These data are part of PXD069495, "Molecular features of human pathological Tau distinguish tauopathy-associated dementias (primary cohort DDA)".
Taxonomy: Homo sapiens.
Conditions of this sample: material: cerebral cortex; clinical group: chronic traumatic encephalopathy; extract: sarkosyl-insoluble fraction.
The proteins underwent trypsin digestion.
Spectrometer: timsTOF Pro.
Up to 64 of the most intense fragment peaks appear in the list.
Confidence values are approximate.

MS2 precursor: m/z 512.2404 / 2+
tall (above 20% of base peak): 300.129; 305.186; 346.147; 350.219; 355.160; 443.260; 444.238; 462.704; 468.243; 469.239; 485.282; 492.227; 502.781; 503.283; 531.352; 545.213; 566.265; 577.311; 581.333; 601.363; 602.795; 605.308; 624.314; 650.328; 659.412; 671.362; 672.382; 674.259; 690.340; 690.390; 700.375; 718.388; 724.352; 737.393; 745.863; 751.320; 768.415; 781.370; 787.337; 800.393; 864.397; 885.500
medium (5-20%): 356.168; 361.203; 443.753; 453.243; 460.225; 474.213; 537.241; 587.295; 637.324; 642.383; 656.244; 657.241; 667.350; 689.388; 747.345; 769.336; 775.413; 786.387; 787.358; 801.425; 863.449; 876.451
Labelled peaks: 300.129 -> y_3, 350.219 -> b_3, 462.704 -> y_8++, 545.213 -> y_5, 656.244 -> y_6-H2O, 657.241 -> y_6-NH3, 674.259 -> y_6, 724.352 -> b_6, 769.336 -> y_7-H2O, 781.370 -> b_7, 787.337 -> y_7
Possible peptides:
1) VHLENMGSH: 99%
Modifications: none
Theoretical neutral mass: 1022.4604 Da
Matched intensity: 20%
Backbone bonds with an ion: 6 of 8
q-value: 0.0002
Cleavage: one end was not made by the enzyme
Stretches of unproven order: N5-M6, S8-H9